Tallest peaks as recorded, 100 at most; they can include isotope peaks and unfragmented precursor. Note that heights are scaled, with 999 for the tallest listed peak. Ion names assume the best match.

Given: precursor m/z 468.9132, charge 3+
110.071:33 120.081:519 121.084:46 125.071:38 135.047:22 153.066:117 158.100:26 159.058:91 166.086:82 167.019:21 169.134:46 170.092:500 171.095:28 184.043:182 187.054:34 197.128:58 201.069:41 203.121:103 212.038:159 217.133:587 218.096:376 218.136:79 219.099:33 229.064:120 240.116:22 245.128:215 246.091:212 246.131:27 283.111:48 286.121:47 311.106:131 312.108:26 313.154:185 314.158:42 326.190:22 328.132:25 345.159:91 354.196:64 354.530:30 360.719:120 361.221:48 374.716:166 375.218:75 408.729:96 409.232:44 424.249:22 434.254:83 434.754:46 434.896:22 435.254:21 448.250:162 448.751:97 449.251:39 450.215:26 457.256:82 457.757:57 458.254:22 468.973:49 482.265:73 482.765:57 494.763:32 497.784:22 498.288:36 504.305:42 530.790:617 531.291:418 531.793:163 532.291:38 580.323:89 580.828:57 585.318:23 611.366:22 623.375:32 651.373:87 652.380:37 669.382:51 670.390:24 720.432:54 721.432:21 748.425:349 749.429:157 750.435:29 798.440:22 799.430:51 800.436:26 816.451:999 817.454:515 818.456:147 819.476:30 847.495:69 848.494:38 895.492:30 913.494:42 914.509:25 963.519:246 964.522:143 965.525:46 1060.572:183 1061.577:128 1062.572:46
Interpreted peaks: 166.086 = y1 +F, 313.154 = y2 +F, 450.215 = y3 +H, 816.451 = y6 +PRL, 408.729 = y6(2+), 963.519 = y7 +F, 482.265 = y7(2+), 1060.572 = y8 +P, 530.790 = y8(2+), 354.196 = y8(3+), 580.323 = y9(2+) +V, 246.091 = b2 +NM, 345.159 = b3 +V, 799.430 = y6-NH3, 229.064 = b2-NH3, 328.132 = b3-NH3, 218.096 = a2, 169.134 = VP-CO internal, 197.128 = VP internal, 217.133 = PF-CO internal, 245.128 = PF internal, 504.305 = PRLH internal, 611.366 = PFPRL internal, 651.373 = PRLHF internal, 748.425 = PFPRLH internal, 110.071 = imm. H, 120.081 = imm. F, 121.084 = imm. F iso1, 218.136 = PF-CO internal iso1, 219.099 = a2 iso1, 246.131 = PF internal iso1, 314.158 = y2 iso1, 354.530 = y8(3+) iso1, 409.232 = y6(2+) iso1, 482.765 = y7(2+) iso1, 531.291 = y8(2+) iso1, 531.793 = y8(2+) iso2, 532.291 = y8(2+) iso3, 580.828 = y9(2+) iso1, 652.380 = PRLHF internal iso1, 749.429 = PFPRLH internal iso1, 750.435 = PFPRLH internal iso2, 800.436 = y6-NH3 iso1, 817.454 = y6 iso1, 818.456 = y6 iso2, 964.522 = y7 iso1, 965.525 = y7 iso2, 1061.577 = y8 iso1, 1062.572 = y8 iso2
Top hit: NMVPFPRLHFF
Chance of being right: 0.99
Mods: none
Elemental formula: C69H97N17O13S
Monoisotopic mass: 1403.7172 Da
Error: +0.4 ppm
Explained intensity: 70%
Cleavages seen: 7 of 10

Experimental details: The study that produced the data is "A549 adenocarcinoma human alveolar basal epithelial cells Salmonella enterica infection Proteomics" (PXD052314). The study's record names Escherichia coli and Homo sapiens. The sample: strain: A549; material: cells. There was no protease digestion in this experiment. Recorded with HCD fragmentation (instrument: Orbitrap Exploris 480).